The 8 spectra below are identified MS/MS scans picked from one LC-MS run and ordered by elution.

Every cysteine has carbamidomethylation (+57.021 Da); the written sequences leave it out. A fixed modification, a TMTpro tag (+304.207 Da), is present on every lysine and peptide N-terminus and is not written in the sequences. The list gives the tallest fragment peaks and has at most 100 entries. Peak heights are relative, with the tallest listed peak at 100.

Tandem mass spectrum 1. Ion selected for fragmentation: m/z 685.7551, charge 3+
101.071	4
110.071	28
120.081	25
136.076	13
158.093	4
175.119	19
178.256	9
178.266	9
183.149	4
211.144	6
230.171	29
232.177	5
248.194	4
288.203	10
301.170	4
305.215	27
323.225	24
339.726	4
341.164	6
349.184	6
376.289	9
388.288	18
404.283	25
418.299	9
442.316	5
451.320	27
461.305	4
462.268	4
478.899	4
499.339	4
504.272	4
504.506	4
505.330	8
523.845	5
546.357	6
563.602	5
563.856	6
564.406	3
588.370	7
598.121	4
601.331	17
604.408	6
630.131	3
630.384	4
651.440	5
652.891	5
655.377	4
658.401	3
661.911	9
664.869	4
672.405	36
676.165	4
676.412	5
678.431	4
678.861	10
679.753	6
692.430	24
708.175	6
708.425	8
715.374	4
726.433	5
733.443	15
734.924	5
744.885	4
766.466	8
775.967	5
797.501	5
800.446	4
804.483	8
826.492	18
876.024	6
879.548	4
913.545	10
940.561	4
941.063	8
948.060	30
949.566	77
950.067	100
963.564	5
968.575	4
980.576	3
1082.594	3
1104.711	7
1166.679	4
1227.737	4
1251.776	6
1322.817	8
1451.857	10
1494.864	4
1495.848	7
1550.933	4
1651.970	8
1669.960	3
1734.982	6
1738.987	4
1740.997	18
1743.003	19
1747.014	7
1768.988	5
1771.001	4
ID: VTVEAFKPLLSSR
How sure: 0.99
Labelled peaks: y(1) 175.119, y(3) 349.184, y(4) 462.268, y(6) 672.405, y(7) 1104.711, y(8) 1251.776, y(9) 1322.817, y(9) 2+ 661.911, y(10) 1451.857, y(10) 2+ 726.433, y(11) 1550.933, y(11) 2+ 775.967, y(12) 1651.970, y(12) 2+ 826.492, b(1) 404.283, b(2) 505.330, b(4) 733.443, b(5) 804.483, b(7) 2+ 692.430, b(9) 2+ 797.501, y(1)-NH3 158.093, y(6)-NH3 655.377, a(1) 376.289, precursor-H2O 3+ 679.753, imm. F 120.081, intact tag 305.215

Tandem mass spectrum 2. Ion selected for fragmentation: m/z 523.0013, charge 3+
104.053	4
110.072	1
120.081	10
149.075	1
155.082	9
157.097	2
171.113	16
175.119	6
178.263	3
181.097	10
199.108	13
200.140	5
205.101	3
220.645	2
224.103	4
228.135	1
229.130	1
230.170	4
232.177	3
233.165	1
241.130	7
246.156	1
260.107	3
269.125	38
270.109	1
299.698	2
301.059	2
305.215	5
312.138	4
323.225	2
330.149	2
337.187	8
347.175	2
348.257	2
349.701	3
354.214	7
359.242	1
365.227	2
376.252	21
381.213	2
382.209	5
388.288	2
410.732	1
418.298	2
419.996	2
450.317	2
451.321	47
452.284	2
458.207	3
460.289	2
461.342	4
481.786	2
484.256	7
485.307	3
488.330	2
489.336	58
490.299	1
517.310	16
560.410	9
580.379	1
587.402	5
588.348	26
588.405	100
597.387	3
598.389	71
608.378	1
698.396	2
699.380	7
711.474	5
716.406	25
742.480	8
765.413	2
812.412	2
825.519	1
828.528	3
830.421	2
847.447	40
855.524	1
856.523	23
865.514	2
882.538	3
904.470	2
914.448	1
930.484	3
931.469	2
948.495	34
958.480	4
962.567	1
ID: ALVPGNIFK
How sure: 0.99
Labelled peaks: y(1) 451.321, y(2) 598.389, y(2) 2+ 299.698, y(3) 711.474, y(4) 825.519, y(5) 882.538, y(6) 2+ 490.299, b(1) 376.252, b(2) 489.336, b(3) 588.405, b(5) 742.480, b(6) 856.523, y(2)-H2O 580.379, y(5)-NH3 865.514, y(6)-NH3 962.567, y(6)-NH3 2+ 481.786, a(1) 348.257, a(2) 461.342, a(3) 560.410, a(6) 828.528, internal PG 155.082, internal NI-CO 200.140, internal NI 228.135, internal PGN 269.125, internal PGNI 382.209, imm. F 120.081, intact tag 305.215

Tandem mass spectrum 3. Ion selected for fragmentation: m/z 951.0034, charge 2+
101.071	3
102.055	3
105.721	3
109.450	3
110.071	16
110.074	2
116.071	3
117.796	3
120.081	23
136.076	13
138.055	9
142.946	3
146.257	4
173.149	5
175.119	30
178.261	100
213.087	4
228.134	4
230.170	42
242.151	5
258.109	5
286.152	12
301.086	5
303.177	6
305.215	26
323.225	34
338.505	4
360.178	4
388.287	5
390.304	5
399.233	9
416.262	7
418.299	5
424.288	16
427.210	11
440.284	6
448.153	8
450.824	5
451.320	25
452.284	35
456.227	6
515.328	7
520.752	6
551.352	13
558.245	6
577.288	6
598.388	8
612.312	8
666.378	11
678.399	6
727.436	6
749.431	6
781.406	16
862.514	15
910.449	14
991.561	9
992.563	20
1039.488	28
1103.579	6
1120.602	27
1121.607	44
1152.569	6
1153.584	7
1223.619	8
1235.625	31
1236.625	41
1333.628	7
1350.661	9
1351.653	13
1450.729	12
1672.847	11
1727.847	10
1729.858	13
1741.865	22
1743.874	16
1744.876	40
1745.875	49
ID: FVDDEELAYVIQR
How sure: 0.99
Labelled peaks: y(1) 175.119, y(2) 303.177, y(3) 416.262, y(4) 515.328, y(5) 678.399, y(6) 749.431, y(7) 862.514, y(8) 991.561, y(9) 1120.602, y(10) 1235.625, y(11) 1350.661, b(1) 452.284, b(2) 551.352, b(3) 666.378, b(4) 781.406, b(5) 910.449, b(6) 1039.488, b(7) 1152.569, b(8) 1223.619, y(2)-NH3 286.152, y(3)-NH3 399.233, y(9)-NH3 1103.579, y(11)-NH3 1333.628, a(1) 424.288, imm. Q 101.071, imm. E 102.055, imm. F 120.081, imm. Y 136.076, intact tag 305.215, y(10) isotope 1236.625, y(11) isotope 1351.653

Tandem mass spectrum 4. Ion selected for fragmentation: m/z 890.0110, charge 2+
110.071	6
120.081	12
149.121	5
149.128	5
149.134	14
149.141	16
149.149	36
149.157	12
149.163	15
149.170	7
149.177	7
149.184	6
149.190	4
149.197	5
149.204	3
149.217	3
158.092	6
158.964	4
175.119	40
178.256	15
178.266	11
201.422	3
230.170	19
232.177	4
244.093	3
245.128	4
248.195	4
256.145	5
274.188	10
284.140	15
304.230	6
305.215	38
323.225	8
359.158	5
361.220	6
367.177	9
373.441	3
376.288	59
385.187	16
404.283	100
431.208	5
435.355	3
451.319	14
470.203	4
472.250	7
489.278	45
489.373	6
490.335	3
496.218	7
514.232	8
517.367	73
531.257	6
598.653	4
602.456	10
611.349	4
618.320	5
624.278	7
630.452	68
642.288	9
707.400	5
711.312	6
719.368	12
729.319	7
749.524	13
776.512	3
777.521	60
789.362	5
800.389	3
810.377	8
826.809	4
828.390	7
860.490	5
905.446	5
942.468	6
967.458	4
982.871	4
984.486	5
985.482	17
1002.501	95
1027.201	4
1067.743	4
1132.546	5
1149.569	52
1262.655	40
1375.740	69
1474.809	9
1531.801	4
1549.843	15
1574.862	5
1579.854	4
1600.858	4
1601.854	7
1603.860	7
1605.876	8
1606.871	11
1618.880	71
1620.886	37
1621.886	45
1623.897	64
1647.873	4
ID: VLLFPWTEQSVR
How sure: 0.99
Labelled peaks: y(1) 175.119, y(2) 274.188, y(3) 361.220, y(4) 489.278, y(5) 618.320, y(6) 719.368, y(7) 905.446, y(8) 1002.501, y(9) 1149.569, y(10) 1262.655, y(11) 1375.740, b(1) 404.283, b(2) 517.367, b(3) 630.452, b(4) 777.521, y(1)-NH3 158.092, y(4)-NH3 472.250, y(8)-H2O 984.486, y(8)-NH3 985.482, y(9)-NH3 1132.546, a(1) 376.288, a(2) 489.373, a(3) 602.456, a(4) 749.524, internal FP 245.128, internal PW-CO 256.145, internal PW 284.140, internal TEQ 359.158, internal PWT-H2O 367.177, internal PWT 385.187, internal FPW 431.208, internal PWTE 514.232, internal PWTEQ 642.288, internal PWTEQS 729.319, imm. F 120.081, intact tag 305.215

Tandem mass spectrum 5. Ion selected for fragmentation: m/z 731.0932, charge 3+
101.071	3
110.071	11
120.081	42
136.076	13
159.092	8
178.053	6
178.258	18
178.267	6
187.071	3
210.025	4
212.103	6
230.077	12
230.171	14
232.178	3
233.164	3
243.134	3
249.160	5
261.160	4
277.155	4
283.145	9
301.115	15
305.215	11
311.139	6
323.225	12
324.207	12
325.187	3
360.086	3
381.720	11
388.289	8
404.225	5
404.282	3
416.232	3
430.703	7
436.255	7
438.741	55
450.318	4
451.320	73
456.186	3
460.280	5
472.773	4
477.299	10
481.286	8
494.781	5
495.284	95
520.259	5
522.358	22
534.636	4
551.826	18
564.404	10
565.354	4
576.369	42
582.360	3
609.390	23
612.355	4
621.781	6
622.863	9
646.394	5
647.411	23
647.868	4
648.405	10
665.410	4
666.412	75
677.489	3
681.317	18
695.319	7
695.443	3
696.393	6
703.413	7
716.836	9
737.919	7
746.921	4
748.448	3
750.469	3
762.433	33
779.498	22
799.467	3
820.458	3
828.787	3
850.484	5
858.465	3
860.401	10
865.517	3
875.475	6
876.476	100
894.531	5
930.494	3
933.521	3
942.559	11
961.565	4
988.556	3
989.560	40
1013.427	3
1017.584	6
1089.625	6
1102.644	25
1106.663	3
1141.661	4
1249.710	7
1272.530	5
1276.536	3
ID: TAVADNLLFYLGSAK
How sure: 0.99
Labelled peaks: y(1) 451.320, y(2) 522.358, y(3) 609.390, y(4) 666.412, y(5) 779.498, y(6) 942.559, y(7) 1089.625, b(2) 477.299, b(3) 576.369, b(4) 647.411, b(5) 762.433, b(6) 876.476, b(7) 989.560, b(8) 1102.644, b(9) 1249.710, y(4)-H2O 648.405, b(6)-H2O 858.465, a(7) 961.565, internal AD 187.071, internal DN 230.077, internal LF-CO 233.164, internal YL-CO 249.160, internal LF 261.160, internal YL 277.155, internal FY-CO 283.145, internal ADN 301.115, internal FY 311.139, imm. F 120.081, imm. Y 136.076, intact tag 305.215

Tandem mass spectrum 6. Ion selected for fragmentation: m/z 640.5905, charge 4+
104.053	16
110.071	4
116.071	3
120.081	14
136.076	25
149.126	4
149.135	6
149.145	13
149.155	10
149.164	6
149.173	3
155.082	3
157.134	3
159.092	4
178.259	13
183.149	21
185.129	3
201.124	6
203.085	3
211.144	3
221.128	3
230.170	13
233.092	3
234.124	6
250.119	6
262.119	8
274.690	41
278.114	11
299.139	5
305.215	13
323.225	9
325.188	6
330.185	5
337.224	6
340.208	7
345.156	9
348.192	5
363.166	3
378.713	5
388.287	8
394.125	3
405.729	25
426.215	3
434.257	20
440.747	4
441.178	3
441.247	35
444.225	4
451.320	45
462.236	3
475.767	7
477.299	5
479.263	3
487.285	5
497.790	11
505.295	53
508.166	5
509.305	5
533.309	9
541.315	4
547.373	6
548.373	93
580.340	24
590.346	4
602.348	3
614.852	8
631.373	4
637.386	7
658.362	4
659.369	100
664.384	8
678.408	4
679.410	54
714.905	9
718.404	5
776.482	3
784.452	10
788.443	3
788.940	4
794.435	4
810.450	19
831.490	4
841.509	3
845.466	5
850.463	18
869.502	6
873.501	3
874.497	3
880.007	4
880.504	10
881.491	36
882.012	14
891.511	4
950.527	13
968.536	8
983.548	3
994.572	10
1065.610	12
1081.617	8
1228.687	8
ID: GFAVMALAYYNYDDLPK
How sure: 0.99
Labelled peaks: y(1) 451.320, y(2) 548.373, y(2) 2+ 274.690, y(4) 776.482, y(5) 891.511, b(2) 509.305, b(3) 580.340, b(4) 679.410, b(5) 810.450, b(6) 881.491, b(7) 994.572, b(8) 1065.610, y(5)-H2O 873.501, internal LAY 348.192, internal YDD 394.125, internal YYN 441.178, internal NYDD 508.166, imm. M 104.053, imm. F 120.081, imm. Y 136.076, intact tag 305.215, y(5)-H2O isotope 874.497

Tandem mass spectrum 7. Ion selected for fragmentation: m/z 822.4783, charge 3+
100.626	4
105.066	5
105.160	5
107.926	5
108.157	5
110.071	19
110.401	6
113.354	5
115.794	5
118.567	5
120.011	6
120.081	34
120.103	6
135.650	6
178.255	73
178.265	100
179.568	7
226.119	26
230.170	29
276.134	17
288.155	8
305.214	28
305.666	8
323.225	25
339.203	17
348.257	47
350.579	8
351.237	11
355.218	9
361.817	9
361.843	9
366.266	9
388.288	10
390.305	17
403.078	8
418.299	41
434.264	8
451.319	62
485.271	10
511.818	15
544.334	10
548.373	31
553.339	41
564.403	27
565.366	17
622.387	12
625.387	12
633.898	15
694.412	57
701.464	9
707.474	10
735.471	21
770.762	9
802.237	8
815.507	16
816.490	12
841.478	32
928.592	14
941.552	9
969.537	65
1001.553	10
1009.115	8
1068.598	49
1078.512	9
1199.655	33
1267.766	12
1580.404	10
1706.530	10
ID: IFEFQVMPQLLNHLK
How sure: 0.99
Labelled peaks: y(1) 451.319, y(2) 564.403, y(3) 701.464, y(3) 2+ 351.237, y(4) 815.507, y(5) 928.592, y(8) 2+ 633.898, b(1) 418.299, b(2) 565.366, b(3) 694.412, b(4) 841.478, b(5) 969.537, b(6) 1068.598, b(7) 1199.655, y(8)-NH3 2+ 625.387, a(1) 390.305, internal PQ 226.119, internal FQ 276.134, internal PQL 339.203, imm. H 110.071, imm. F 120.081, intact tag 305.214

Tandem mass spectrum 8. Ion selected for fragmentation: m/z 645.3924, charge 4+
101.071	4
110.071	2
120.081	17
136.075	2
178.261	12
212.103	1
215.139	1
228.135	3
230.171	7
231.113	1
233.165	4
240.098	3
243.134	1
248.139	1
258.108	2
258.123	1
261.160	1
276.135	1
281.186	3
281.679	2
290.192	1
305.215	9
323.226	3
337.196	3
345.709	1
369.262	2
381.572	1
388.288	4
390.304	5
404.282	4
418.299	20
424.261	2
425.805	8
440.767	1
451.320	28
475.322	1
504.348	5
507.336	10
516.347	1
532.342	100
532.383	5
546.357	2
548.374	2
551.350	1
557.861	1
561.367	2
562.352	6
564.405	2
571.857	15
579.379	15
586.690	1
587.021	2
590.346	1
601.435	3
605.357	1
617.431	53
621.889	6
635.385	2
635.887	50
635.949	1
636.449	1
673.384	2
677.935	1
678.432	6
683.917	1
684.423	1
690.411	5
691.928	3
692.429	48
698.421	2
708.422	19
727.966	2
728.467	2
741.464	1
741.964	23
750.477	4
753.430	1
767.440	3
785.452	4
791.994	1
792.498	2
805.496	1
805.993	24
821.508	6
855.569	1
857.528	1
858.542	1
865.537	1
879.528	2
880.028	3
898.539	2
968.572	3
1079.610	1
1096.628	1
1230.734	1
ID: KLYEQLVQFIEQK
How sure: 0.99
Labelled peaks: y(1) 451.320, y(2) 579.379, y(2) 2+ 290.192, y(3) 708.422, y(4) 821.508, y(5) 968.572, y(6) 1096.628, b(1) 2+ 369.262, b(2) 2+ 425.805, b(3) 2+ 507.336, b(4) 2+ 571.857, b(5) 2+ 635.887, b(6) 2+ 692.429, b(7) 2+ 741.964, b(8) 2+ 805.993, b(9) 2+ 879.528, y(2)-H2O 561.367, y(2)-NH3 562.352, y(2)-NH3 2+ 281.679, y(3)-H2O 690.411, y(3)-H2O 2+ 345.709, y(6)-NH3 1079.610, b(6)-NH3 2+ 683.917, internal IE-CO 215.139, internal VQ 228.135, internal FI-CO 233.165, internal EQ-H2O 240.098, internal IE 243.134, internal QF-CO 248.139, internal EQ 258.108, internal FI 261.160, internal QF 276.135, imm. Q 101.071, imm. F 120.081, imm. Y 136.075, intact tag 305.215, b(6)-NH3 2+ isotope 684.423, b(9) 2+ isotope 880.028

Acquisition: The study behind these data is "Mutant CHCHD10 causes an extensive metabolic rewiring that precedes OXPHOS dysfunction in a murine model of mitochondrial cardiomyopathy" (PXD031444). The material is from Mus musculus. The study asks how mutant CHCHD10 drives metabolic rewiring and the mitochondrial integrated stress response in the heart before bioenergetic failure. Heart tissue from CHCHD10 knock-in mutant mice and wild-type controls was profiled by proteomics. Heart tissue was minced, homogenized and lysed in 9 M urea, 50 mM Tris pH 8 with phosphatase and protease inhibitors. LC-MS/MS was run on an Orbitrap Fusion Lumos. Sample conditions: material: heart. Protease for the digest: trypsin. Which instrument and fragmentation? Orbitrap Fusion Lumos and HCD.